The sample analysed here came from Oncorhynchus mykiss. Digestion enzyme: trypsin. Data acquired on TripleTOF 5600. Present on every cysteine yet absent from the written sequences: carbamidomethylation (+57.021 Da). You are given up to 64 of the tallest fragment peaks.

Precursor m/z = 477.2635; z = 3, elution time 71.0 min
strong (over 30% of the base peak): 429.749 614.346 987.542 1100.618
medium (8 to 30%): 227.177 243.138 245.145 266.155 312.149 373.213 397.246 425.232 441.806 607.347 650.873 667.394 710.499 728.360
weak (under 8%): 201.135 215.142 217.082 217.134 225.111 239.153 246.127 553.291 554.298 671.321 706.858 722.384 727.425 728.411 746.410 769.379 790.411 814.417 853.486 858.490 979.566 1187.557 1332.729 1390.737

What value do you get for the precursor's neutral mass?
Computed: 1428.769 Da. Method: (m/z − 1.00728) × 3.

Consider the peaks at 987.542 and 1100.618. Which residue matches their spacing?
Spacing 113.076 -> leucine or isoleucine (L/I), residue mass 113.084.

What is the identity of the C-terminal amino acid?
Arginine, symbol R.

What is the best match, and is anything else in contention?
1. ESLLELWEVRR (prob. 99%)

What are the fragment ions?
y(5) 2+ 373.213; y(6) 858.490; y(6) 2+ 429.749; y(7) 987.542; y(8) 1100.618; y(9) 2+ 607.347; y(10) 2+ 650.873; b(2) 217.082; b(4)-H2O 425.232; internal LL 227.177

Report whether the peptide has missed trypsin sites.
Cleavage was missed after R10, for a total of 1.

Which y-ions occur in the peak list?
y5, y6, y7, y8, y9 and y10.

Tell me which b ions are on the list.
b2.